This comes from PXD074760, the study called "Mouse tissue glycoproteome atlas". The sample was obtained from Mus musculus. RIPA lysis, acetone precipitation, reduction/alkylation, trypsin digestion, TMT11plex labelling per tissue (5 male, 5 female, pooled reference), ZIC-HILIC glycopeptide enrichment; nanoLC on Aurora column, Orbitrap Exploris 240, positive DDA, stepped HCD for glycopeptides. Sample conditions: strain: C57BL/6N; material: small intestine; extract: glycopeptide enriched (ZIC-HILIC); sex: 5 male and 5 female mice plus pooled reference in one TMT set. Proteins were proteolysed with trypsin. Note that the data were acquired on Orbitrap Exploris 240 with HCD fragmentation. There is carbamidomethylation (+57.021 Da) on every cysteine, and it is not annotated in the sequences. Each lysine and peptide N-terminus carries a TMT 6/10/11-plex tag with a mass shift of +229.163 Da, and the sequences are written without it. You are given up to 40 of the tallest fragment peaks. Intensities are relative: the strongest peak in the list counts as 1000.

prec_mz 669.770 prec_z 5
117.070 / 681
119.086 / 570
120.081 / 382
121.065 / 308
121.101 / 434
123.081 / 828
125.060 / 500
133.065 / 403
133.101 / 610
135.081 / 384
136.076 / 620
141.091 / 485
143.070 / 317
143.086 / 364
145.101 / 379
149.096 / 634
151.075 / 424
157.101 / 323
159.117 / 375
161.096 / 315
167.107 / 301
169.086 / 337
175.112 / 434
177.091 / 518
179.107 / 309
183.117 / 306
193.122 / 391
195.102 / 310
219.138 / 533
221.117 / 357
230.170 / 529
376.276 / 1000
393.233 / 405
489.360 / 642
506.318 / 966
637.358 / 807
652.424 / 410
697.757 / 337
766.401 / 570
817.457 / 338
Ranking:
1. YLMEEDEDAYKKQFSQYIK, 0.99
Mods: only the fixed ones
Molecular formula: C142[13C]16H242N28[15N]4O44S
Explained intensity: 37%
Bonds covered: 9 of 18
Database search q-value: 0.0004
Source protein: Large ribosomal subunit protein uL18 (Rpl5, P47962)
Protein's organism: Mus musculus
Precursor neutral mass: 3343.814 Da
Assignments:
y_1+ 376.28
y_2+ 489.36
y_3+ 652.42
y_11+++ 697.76
y_14+++ 817.46
b_1+ 393.23
b_2+ 506.32
b_3+ 637.36
b_4+ 766.40
immonium F 120.08
immonium Y 136.08
intact tag 230.17